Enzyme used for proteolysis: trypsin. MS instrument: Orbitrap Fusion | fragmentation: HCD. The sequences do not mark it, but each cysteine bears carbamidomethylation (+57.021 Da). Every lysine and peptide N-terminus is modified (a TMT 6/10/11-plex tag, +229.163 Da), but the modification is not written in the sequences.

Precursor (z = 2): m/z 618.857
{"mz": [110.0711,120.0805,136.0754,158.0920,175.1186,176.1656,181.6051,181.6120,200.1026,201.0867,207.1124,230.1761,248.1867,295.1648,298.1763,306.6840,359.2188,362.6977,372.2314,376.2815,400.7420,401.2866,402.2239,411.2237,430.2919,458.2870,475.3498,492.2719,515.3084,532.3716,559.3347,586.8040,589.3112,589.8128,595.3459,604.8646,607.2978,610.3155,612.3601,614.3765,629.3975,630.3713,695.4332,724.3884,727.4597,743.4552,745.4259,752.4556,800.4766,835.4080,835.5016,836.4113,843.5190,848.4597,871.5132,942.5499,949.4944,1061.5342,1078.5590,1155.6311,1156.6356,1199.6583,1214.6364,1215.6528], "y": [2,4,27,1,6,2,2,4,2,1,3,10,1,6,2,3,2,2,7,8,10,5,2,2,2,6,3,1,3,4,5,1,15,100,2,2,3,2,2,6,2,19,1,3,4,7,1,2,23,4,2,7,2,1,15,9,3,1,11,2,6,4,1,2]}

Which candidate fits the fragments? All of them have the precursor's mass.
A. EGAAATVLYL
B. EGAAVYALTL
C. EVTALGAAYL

C

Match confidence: very high, 99%
Annotation: 136.0754 [Y immonium]; 200.1026 [GAA internal]; 295.1648 [y2]; 359.2188 [b1]; 430.2919 [a2]; 458.2870 [b2]; 559.3347 [b3]; 612.3601 [b4-H2O]; 630.3713 [b4]; 743.4552 [b5]; 800.4766 [b6]; 843.5190 [a7]; 871.5132 [b7]; 942.5499 [b8]